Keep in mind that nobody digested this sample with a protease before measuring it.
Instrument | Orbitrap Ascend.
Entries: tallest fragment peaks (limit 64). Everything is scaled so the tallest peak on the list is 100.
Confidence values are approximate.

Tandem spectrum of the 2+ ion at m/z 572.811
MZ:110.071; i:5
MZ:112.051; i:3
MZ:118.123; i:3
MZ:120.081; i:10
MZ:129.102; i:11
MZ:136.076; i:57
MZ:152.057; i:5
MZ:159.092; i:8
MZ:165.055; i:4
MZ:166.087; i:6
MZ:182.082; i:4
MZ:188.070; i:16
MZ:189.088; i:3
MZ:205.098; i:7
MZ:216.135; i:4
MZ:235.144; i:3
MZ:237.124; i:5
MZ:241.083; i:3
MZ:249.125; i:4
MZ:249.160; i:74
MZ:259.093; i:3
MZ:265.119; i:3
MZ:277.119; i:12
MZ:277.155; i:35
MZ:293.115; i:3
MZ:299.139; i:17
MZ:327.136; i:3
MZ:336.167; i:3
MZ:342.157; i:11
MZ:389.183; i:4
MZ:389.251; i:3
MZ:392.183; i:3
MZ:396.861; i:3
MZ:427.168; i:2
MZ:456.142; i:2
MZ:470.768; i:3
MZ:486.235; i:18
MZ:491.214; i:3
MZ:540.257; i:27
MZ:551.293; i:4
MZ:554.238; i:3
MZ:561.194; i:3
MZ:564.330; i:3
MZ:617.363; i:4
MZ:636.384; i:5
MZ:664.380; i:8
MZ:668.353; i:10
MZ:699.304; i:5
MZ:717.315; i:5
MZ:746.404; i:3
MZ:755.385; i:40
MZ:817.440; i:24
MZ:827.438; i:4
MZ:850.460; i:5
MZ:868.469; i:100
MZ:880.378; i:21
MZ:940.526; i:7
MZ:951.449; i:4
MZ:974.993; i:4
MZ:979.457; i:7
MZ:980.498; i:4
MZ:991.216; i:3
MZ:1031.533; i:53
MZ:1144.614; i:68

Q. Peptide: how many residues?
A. 9 amino acid residues.

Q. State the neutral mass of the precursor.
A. Subtract 1.00728 from the m/z and multiply the result by 2: 1143.607 Da.

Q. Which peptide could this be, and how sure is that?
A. IYLSKPTHW, 99%

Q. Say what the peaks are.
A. immonium H 110.07, immonium Y 136.08, immonium W 159.09, y1 205.10, internal-SK 216.14, a2 249.16, b2 277.16, internal-PTH 336.17, y2 342.16, b8 2+ 470.77, y4 540.26, y5 668.35, y6 755.39, y7-H2O 850.46, y7 868.47, b8 940.53, y8 1031.53, prec 1144.61

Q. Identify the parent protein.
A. DNA-directed RNA polymerase II subunit RPB2 (POLR2B, P30876), residues 91 to 99.

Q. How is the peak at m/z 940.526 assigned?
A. m/z 940.526 is b8: the first 8 residues (IYLSKPTH), charge 1+.